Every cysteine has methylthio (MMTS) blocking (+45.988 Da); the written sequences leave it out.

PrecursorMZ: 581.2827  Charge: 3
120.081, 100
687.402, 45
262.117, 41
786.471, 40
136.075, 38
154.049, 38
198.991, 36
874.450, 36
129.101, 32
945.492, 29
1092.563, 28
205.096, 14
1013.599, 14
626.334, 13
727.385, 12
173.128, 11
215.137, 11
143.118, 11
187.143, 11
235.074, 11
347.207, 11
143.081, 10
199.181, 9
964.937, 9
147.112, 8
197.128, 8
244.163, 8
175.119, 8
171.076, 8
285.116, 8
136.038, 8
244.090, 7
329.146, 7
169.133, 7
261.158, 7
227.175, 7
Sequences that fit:
1. SM(ox)NSTLFAFTNHSLR | 99%
Mods: oxidation on M2; Calculated mass: 1740.8254 Da; Precursor error: +0.5 ppm; Share of listed intensity explained: 35%; Backbone bonds with an ion: 7 of 14; From protein: Midasin (MDN1, Q12019); Position in protein: 620-634; Species: Saccharomyces cerevisiae; Residues the ladder does not order: S1-M2, N3-L6, N11-L14
Peak assignments: imm. F = 120.081 | b2-CH4SO = 171.076 | y1 = 175.119 | b2 = 235.074 | y5 = 626.334 | y6 = 727.385 | y7 = 874.450 | y8 = 945.492 | y9 = 1092.563

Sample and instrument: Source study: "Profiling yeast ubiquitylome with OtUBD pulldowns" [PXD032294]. The biological material was derived from Saccharomyces cerevisiae. The study tests an affinity resin built from a high-affinity ubiquitin-binding domain (OtUBD) for enriching ubiquitylated proteins from budding yeast lysates. One experiment compares OtUBD resin with a control resin under native and denaturing lysis. A second compares OtUBD-enriched ubiquitylomes of wild-type yeast with E3 ligase deletion strains (bre1Δ, pib1Δ) by label-free quantitation. Experimental condition: material: whole cell lysate, affinity pulldown eluate; medium: YPD; time: mid-exponential phase. Enzyme: trypsin. Source instrument: Q Exactive.